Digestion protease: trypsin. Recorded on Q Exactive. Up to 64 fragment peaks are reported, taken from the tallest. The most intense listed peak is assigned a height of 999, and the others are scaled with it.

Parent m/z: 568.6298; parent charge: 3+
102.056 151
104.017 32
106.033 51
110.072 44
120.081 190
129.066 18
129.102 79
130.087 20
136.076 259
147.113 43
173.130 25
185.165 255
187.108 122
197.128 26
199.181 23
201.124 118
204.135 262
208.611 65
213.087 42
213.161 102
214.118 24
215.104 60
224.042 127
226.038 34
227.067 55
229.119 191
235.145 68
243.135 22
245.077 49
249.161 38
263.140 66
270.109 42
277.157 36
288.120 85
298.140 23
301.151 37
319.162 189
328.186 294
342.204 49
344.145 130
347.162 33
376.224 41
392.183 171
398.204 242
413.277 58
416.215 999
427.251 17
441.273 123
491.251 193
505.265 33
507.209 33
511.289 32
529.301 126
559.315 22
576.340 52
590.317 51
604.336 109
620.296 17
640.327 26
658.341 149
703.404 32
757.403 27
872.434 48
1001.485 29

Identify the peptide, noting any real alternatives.
1. VIDLYVEDVELPN[Deamidated]GK (0.99)

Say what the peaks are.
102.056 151 imm(E)
104.017 32 ?
106.033 51 ?
110.072 44 ?
120.081 190 ?
129.066 18 ?
129.102 79 y1-18
130.087 20 y1-17
136.076 259 imm(Y)
147.113 43 y1
173.130 25 ?
185.165 255 a2
187.108 122 y2-17
197.128 26 ?
199.181 23 ?
201.124 118 internal ID-28
204.135 262 y2
208.611 65 y4(2+)
213.087 42 internal PN[Deamidated]
213.161 102 b2
214.118 24 ?
215.104 60 internal DV
224.042 127 ?
226.038 34 ?
227.067 55 internal ED-18
229.119 191 internal ID
235.145 68 internal YV-28
243.135 22 internal EL
245.077 49 internal ED
249.161 38 internal LY-28
263.140 66 internal YV
270.109 42 internal PN[Deamidated]G
277.157 36 internal LY
288.120 85 ?
298.140 23 ?
301.151 37 y3-18
319.162 189 y3
328.186 294 b3
342.204 49 internal IDL
344.145 130 internal VED
347.162 33 ?
376.224 41 internal LYV
392.183 171 internal DLY
398.204 242 y4-18
413.277 58 a4
416.215 999 y4
427.251 17 ?
441.273 123 b4
491.251 193 internal DLYV
505.265 33 internal IDLY
507.209 33 internal YVED
511.289 32 ?
529.301 126 y5
559.315 22 ?
576.340 52 a5
590.317 51 ?
604.336 109 b5
620.296 17 ?
640.327 26 y6-18
658.341 149 y6
703.404 32 b6
757.403 27 y7
872.434 48 y8
1001.485 29 y9